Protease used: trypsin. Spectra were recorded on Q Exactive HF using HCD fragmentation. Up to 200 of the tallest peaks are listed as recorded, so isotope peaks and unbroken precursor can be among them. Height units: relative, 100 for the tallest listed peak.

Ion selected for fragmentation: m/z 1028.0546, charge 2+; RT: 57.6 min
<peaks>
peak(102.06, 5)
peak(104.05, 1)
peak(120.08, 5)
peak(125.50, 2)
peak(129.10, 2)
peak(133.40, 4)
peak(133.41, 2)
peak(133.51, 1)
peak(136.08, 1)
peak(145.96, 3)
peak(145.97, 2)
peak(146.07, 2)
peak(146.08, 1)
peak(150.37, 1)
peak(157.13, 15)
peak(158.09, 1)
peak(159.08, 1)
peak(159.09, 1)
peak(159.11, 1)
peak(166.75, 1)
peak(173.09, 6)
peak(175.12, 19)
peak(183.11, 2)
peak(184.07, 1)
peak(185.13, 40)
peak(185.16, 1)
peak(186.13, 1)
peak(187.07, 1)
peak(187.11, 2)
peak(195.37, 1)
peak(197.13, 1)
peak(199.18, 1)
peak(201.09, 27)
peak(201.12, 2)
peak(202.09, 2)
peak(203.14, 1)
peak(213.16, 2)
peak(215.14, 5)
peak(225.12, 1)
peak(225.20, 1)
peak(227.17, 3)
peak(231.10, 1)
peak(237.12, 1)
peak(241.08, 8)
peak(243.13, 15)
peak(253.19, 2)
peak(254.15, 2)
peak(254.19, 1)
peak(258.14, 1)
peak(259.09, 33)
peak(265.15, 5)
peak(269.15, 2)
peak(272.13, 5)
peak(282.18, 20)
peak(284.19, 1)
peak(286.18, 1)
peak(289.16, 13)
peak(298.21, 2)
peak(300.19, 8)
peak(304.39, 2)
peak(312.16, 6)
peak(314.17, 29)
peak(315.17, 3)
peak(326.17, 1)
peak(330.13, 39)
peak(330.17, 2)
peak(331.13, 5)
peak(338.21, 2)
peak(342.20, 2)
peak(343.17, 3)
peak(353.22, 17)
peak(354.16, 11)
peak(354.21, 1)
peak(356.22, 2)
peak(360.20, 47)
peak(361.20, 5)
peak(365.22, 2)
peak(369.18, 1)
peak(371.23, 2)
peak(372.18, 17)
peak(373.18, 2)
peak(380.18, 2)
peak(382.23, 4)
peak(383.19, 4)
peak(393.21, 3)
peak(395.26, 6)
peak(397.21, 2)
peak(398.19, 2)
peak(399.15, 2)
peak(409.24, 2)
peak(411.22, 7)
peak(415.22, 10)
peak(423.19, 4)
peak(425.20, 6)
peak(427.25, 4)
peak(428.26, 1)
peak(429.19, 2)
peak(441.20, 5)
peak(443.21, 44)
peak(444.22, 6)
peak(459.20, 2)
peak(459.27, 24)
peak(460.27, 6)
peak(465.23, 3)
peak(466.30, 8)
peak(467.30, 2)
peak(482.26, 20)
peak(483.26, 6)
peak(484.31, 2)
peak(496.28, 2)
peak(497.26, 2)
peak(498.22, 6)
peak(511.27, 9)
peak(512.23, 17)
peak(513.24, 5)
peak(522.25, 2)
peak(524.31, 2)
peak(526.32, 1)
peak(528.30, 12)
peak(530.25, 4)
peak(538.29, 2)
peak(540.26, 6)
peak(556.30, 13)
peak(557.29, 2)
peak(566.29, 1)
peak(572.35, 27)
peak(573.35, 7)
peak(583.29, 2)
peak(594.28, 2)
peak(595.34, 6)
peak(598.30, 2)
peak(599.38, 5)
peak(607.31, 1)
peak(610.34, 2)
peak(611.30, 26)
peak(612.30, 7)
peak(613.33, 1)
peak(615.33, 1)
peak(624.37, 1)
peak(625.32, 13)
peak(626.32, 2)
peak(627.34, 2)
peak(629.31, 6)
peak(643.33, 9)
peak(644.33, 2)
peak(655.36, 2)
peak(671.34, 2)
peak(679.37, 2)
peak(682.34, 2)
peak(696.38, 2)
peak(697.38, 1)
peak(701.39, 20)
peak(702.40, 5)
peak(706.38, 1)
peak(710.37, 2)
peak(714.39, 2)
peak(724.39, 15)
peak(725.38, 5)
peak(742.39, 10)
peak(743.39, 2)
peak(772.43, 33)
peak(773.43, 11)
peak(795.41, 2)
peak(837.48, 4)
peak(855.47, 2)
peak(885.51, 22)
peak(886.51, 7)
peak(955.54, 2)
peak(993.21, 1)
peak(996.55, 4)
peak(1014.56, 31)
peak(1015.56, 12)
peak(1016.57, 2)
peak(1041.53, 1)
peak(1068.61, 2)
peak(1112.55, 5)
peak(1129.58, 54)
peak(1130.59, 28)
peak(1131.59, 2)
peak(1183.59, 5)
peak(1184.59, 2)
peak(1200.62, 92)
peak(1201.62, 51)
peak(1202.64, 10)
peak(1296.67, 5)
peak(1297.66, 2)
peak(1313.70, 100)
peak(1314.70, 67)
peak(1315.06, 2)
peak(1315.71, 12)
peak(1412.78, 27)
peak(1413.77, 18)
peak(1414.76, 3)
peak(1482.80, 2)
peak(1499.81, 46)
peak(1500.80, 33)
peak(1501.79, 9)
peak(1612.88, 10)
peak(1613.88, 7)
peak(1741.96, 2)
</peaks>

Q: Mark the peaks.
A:
175.12: y1
289.16: y2
360.20: y3
459.27: y4
572.35: y5
701.39: y6
772.43: y7
885.51: y8
1014.56: y9
1129.58: y10
1200.62: y11
1313.70: y12
1412.78: y13
1499.81: y14
1612.88: y15
185.13: b2
314.17: b3
443.21: b4
556.30: b5
643.33: b6
742.39: b7
158.09: y1-NH3
272.13: y2-NH3
343.17: y3-NH3
996.55: y9-H2O
1112.55: y10-NH3
1183.59: y11-NH3
1296.67: y12-NH3
425.20: b4-H2O
538.29: b5-H2O
625.32: b6-H2O
724.39: b7-H2O
157.13: a2
286.18: a3
415.22: a4
528.30: a5
615.33: a6
159.08: int. AD-CO
159.11: int. SV-CO
173.09: int. AE-CO
183.11: int. LS-H2O
187.07: int. AD
187.11: int. SV
201.09: int. AE
201.12: int. LS
213.16: int. VL
215.14: int. EL-CO
225.12: int. EL-H2O
231.10: int. EE-CO
241.08: int. EE-H2O
243.13: int. EL
259.09: int. EE
282.18: int. LSV-H2O
284.19: int. VLA
300.19: int. LSV
312.16: int. ELS-H2O
330.13: int. AEE
330.17: int. ELS
342.20: int. ELV
354.16: int. EEL-H2O
372.18: int. EEL
102.06: imm(E)
186.13: b2 isotope
202.09: int. AE isotope
315.17: b3 isotope
331.13: int. AEE isotope
361.20: y3 isotope
373.18: int. EEL isotope
444.22: b4 isotope
460.27: y4 isotope
573.35: y5 isotope
626.32: b6-H2O isotope
644.33: b6 isotope
702.40: y6 isotope
743.39: b7 isotope
773.43: y7 isotope
886.51: y8 isotope
1015.56: y9 isotope
1016.57: y9 2nd isotope
1130.59: y10 isotope
1131.59: y10 2nd isotope
1184.59: y11-NH3 isotope
1201.62: y11 isotope
1314.70: y12 isotope
1315.71: y12 2nd isotope
1413.77: y13 isotope
1500.80: y14 isotope
1613.88: y15 isotope

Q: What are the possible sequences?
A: LAEELSVLADEIAELVANR
Posterior probability: 0.99